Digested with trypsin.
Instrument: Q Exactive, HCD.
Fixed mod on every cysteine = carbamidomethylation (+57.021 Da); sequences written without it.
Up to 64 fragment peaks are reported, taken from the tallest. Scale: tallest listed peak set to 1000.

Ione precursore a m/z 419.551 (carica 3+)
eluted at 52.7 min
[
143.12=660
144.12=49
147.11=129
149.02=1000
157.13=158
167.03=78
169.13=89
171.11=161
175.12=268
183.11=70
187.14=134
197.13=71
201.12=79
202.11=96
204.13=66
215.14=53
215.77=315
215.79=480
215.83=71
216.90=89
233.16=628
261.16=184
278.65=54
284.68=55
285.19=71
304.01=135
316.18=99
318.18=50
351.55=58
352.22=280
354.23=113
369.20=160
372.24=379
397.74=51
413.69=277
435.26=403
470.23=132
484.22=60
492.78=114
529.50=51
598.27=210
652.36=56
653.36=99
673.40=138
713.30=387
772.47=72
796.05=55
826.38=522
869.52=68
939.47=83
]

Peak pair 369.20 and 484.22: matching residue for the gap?
That is a gap of 115.02, so it matches aspartate (D) (residue mass 115.03).

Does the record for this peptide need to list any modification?
Nope.

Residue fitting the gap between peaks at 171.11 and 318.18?
Measured gap 147.07 versus residue mass 147.07: a match to phenylalanine (F).

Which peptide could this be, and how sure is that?
AVFILDNDGHR (confident, 99%)

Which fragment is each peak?
175.12: y1 +R, 369.20: y3 +GH, 484.22: y4 +D, 598.27: y5 +N, 713.30: y6 +D, 826.38: y7 +L, 413.69: y7²⁺, 470.23: y8²⁺ +I, 171.11: b2 +AV, 318.18: b3 +F, 143.12: a2, 144.12: a2 M+1